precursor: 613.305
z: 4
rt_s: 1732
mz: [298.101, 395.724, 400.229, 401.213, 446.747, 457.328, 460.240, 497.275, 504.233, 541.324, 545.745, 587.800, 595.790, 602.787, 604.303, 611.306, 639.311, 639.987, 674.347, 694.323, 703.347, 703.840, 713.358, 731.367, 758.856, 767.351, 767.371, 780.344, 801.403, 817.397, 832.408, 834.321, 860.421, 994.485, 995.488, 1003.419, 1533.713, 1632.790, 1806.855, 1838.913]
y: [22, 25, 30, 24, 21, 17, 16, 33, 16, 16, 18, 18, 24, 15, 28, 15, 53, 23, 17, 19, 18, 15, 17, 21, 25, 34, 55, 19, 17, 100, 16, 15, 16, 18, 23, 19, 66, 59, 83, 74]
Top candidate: KVGDPFSSVEQGPQVDDDQFKK (very likely, 90%)
Modified residues: none; Molecular formula: C107H164N28O38; Calculated monoisotopic mass: 2449.1761 Da; Bonds covered: 7 of 21; Taxon: Chlamydomonas reinhardtii; Neutral mass: 2449.191 Da
Peak identities:
mz,ion
994.485,y8
1533.713,y13
767.371,y13(2+)
1632.790,y14
860.421,y15(2+)
1806.855,y16
497.275,b5
731.367,b7
587.800,b11(2+)
694.323,y12-NH3(2+)
758.856,y13-NH3(2+)
713.358,b7-H2O
817.397,p(3+)

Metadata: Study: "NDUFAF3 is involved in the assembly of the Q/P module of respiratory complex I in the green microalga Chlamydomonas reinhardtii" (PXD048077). The biological material was derived from Chlamydomonas reinhardtii. Sample details: material: purified mitochondria; extract: immunoprecipitation eluate. The digest was prepared with trypsin. MS/MS acquired on Q Exactive.